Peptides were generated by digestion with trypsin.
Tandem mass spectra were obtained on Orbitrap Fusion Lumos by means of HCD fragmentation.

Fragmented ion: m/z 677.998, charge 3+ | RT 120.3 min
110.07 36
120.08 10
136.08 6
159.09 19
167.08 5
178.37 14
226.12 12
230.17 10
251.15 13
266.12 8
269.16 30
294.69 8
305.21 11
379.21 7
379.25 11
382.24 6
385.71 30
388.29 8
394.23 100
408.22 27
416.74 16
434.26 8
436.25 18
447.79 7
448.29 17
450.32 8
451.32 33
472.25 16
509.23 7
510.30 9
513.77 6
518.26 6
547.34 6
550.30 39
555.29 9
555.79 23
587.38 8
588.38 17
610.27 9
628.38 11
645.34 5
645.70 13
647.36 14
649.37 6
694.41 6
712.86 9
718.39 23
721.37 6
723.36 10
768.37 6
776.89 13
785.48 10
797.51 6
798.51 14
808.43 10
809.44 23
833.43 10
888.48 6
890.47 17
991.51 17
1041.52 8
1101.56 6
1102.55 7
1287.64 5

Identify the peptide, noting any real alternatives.
[TMTpro]-MNVS[Phospho]PQTGWHQLHL
Estimated confidence: secure, 99%

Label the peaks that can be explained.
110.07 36 H immonium
120.08 10 ?
136.08 6 ?
159.09 19 W immonium
167.08 5 ?
178.37 14 ?
226.12 12 ?
230.17 10 ?
251.15 13 y2-H2O
266.12 8 ?
269.16 30 y2
294.69 8 ?
305.21 11 tag ion
379.21 7 HQL internal
379.25 11 ?
382.24 6 y3
385.71 30 ?
388.29 8 ?
394.23 100 ?
408.22 27 ?
416.74 16 ?
434.26 8 ?
436.25 18 b1
447.79 7 ?
448.29 17 ?
450.32 8 ?
451.32 33 ?
472.25 16 ?
509.23 7 GWHQ internal
510.30 9 y4
513.77 6 ?
518.26 6 ?
547.34 6 ?
550.30 39 b2
555.29 9 ?
555.79 23 ?
587.38 8 ?
588.38 17 ?
610.27 9 ?
628.38 11 ?
645.34 5 precursor-H3PO4+++
645.70 13 ?
647.36 14 y5
649.37 6 b3
694.41 6 ?
712.86 9 b10-H3PO4++
718.39 23 b4-H3PO4
721.37 6 ?
723.36 10 ?
768.37 6 ?
776.89 13 b11-H3PO4++
785.48 10 ?
797.51 6 ?
798.51 14 ?
808.43 10 ?
809.44 23 ?
833.43 10 ?
888.48 6 ?
890.47 17 y7
991.51 17 y8
1041.52 8 ?
1101.56 6 b8-H3PO4
1102.55 7 y9-NH3
1287.64 5 b9-H3PO4